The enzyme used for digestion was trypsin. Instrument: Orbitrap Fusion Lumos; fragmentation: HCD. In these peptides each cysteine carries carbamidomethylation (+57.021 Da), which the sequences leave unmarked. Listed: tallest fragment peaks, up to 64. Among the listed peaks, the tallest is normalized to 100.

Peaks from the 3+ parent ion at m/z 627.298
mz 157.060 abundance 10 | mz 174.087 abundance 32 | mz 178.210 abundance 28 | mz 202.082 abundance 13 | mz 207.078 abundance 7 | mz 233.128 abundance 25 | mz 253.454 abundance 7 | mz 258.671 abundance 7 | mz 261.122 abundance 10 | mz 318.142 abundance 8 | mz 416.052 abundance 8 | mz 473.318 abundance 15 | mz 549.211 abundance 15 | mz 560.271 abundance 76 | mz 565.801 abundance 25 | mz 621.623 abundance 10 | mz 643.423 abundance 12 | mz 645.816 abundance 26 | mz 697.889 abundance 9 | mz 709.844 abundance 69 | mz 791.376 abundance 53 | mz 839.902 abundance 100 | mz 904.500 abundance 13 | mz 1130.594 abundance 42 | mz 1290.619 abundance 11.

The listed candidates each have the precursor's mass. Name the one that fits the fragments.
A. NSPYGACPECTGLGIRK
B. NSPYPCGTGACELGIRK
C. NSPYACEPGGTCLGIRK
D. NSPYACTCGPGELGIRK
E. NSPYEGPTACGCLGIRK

Answer A: NSPYGACPECTGLGIRK.

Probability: 0.99
Peak assignments: {"473.318": "y4", "643.423": "y6 +GL", "904.500": "y8 +CT", "1130.594": "y10 +PE", "565.801": "y10++", "1290.619": "y11 +C", "645.816": "y11++", "709.844": "y13++ +GA", "791.376": "y14++ +Y", "839.902": "y15++ +P", "560.271": "y15+++", "202.082": "b2 +NS", "174.087": "a2", "621.623": "parent-NH3+++", "233.128": "internal PY-CO", "261.122": "internal PY", "318.142": "internal PYG", "549.211": "internal PYGAC"}